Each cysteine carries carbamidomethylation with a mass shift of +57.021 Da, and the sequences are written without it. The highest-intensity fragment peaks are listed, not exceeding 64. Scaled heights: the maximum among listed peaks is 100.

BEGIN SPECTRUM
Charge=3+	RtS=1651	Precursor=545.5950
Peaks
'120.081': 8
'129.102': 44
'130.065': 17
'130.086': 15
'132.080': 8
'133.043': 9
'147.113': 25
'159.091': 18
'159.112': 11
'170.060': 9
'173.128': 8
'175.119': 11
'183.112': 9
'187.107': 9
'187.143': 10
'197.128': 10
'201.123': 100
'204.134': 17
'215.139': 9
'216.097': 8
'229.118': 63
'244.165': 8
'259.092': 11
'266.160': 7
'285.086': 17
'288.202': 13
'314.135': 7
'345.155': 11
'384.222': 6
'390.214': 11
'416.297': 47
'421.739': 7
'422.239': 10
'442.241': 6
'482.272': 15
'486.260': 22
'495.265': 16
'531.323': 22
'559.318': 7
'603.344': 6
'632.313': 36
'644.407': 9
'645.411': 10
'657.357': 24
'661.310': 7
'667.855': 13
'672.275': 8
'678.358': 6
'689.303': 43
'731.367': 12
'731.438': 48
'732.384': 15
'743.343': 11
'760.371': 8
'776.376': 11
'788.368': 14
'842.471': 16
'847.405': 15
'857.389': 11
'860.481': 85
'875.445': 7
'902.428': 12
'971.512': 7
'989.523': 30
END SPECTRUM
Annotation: y1 +K (147.113), y2 +G (204.134), y3 +W (390.214), y6 +GGQ (632.313), y7 +Q (760.371), y8 +S (847.405), b6 (689.303), b6 2+ (345.155), b7 +V (788.368), y1-H2O (129.102), y1-NH3 (130.086), y2-NH3 (187.107), y7-NH3 (743.343), b6-NH3 (672.275), b8-H2O (857.389), a1 (133.043), a6 (661.310), internal-GRVE (442.241), W immonium (159.091)
Sequence: CSGRVEVSQGGQWGK (prob. 0.99)
Mods: only the fixed ones
Elemental formula: C67H107N23O23S
Protein: Soluble scavenger receptor cysteine-rich domain-containing protein SSC5D (LOC115573554, A0A671VY82)
Location: 345-359
Organism: Sparus aurata
Observed mass: 1633.763 Da
Order not fixed by the main ion series: C1-E6, G10-Q12

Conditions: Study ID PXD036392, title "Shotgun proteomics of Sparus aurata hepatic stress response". Sample origin: Sparus aurata. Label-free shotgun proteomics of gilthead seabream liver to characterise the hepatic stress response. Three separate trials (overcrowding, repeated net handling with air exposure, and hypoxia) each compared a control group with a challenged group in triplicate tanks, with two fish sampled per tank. The sample: material: liver; trial: overcrowding; time: 54 days. The protease here was trypsin. Which instrument? Q Exactive.